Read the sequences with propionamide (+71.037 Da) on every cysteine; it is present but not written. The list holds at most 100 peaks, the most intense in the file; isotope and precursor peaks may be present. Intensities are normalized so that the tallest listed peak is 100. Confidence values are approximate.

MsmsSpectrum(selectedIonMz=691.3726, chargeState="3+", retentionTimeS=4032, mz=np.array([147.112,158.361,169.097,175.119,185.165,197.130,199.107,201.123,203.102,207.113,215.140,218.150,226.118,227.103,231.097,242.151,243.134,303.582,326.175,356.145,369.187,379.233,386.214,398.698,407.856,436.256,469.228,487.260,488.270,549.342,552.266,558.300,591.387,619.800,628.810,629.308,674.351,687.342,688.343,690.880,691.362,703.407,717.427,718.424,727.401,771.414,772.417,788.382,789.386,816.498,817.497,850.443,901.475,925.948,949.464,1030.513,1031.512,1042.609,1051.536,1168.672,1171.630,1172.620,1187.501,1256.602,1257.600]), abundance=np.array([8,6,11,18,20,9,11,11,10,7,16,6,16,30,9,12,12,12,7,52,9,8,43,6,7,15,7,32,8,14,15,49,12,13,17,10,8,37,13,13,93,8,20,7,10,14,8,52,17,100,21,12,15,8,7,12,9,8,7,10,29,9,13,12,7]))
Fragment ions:
ion	m/z
y1	175.119
y3	386.214
y4	487.260
y5	558.300
y6	687.342
y7	788.382
y8	901.475
y9	1030.513
y11	1256.602
y11²⁺	628.810
b4	436.256
b5	549.342
b7	717.427
b8	816.498
b10	1042.609
b11	1171.630
y3-NH3	369.187
y11-H2O²⁺	619.800
internal PA	169.097
internal VP	197.130
internal TP	199.107
internal TE-CO	203.102
internal LT	215.140
internal PQ	226.118
internal PE	227.103
internal TE	231.097
internal EL	243.134
internal PEE	356.145
internal PLPA	379.233
internal PEEL	469.228
y11²⁺ M+1	629.308
y6 M+1	688.343
y7 M+1	789.386
b8 M+1	817.497
y9 M+1	1031.512
y11 M+1	1257.600
Ranked matches: {"LPQPLPAVPEELTEATPNR": "99%"}
Elemental formula: C92H150N24O30; Theoretical neutral mass: 2071.0950 Da; Protein match: Alpha-N-acetylglucosaminidase (NAGLU, G3MXZ7); Location: 110-128; Taxon: Bos taurus; Neutral mass: 2071.096 Da; Order taken from the database: L1-P4, P6-A7, P9-E10, P17-N18

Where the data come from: Organism(s): Bos taurus. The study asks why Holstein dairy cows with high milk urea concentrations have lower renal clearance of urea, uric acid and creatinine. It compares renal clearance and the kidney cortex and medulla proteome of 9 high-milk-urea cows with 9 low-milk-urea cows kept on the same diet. Sample conditions: strain: German Holstein; material: kidney cortex and medulla; medium: total mixed ration, 15% crude protein. The sample was digested using trypsin. Data were collected on Q Exactive HF.